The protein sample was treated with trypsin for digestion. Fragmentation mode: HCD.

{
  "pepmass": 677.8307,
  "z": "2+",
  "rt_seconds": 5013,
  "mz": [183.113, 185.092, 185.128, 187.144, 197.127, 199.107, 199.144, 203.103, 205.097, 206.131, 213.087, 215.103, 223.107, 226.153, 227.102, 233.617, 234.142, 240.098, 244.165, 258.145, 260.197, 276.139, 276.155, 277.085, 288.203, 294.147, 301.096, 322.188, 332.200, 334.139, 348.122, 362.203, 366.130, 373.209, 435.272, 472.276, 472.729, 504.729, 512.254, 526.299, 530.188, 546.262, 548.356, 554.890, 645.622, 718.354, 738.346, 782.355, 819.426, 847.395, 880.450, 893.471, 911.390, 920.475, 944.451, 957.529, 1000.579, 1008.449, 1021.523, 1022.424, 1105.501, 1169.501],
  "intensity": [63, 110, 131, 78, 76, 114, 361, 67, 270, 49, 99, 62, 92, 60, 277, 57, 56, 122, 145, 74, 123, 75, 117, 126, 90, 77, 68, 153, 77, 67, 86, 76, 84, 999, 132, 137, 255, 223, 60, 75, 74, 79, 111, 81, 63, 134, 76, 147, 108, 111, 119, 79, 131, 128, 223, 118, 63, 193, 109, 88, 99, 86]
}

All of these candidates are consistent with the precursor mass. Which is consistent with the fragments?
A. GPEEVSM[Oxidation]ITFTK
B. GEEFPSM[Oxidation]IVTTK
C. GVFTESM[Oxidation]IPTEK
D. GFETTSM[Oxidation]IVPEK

Best fit: D
Matched b and y ion counts: 0 for A, 0 for B, 1 for C and 8 for D.

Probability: 99%
Marked peaks:
276.155 y2
373.209 y3
472.276 y4
819.426 y7
920.475 y8
1021.523 y9
205.097 b2
334.139 b3
258.145 y2-H2O
957.529 y9-CH4SO